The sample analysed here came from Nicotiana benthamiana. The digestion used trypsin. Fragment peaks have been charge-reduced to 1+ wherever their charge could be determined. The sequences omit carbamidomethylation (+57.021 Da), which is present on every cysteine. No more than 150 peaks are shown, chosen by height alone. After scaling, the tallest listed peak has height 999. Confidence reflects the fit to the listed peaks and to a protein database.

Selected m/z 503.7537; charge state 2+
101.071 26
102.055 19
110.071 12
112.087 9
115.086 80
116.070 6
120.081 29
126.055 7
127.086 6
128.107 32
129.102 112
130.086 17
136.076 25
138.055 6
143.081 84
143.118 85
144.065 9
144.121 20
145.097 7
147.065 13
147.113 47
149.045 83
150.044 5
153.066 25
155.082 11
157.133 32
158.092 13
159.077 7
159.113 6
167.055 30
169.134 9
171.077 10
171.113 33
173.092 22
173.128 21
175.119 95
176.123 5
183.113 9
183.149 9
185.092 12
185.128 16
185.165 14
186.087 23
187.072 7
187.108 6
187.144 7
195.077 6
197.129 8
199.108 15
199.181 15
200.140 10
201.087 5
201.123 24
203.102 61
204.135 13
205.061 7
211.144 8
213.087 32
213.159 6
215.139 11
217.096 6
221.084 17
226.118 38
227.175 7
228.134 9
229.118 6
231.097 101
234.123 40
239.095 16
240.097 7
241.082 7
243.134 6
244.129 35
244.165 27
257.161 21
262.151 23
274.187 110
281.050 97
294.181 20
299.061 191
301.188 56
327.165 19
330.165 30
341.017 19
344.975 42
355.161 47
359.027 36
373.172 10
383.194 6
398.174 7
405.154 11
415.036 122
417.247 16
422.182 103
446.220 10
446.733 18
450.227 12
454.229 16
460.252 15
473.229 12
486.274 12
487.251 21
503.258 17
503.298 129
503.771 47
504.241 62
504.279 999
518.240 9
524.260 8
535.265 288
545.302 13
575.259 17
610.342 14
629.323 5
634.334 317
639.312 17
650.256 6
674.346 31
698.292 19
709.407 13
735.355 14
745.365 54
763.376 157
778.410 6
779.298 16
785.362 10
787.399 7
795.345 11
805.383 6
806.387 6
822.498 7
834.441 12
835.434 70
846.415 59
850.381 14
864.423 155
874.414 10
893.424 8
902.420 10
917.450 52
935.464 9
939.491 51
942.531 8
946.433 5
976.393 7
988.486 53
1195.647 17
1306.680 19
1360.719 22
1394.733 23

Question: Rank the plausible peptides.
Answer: AATEVICSR, 0.99

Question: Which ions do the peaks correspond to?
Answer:
175.119: y1 +R
262.151: y2 +S
422.182: y3 +C
535.265: y4 +I
634.334: y5 +V
763.376: y6 +E
864.423: y7 +T
935.464: y8 +A
143.081: b2 +AA
244.129: b3 +T
373.172: b4 +E
158.092: y1-17
405.154: y3-17
518.240: y4-17
846.415: y7-18
917.450: y8-18
226.118: b3-18
355.161: b4-18
454.229: b5-18
115.086: a2
330.165: internal TEV
102.055: imm. E
112.087: imm. R-17
176.123: y1 isotope

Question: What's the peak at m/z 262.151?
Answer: Identity of m/z 262.151: y2 - the last 2 residues (SR), charge 1+.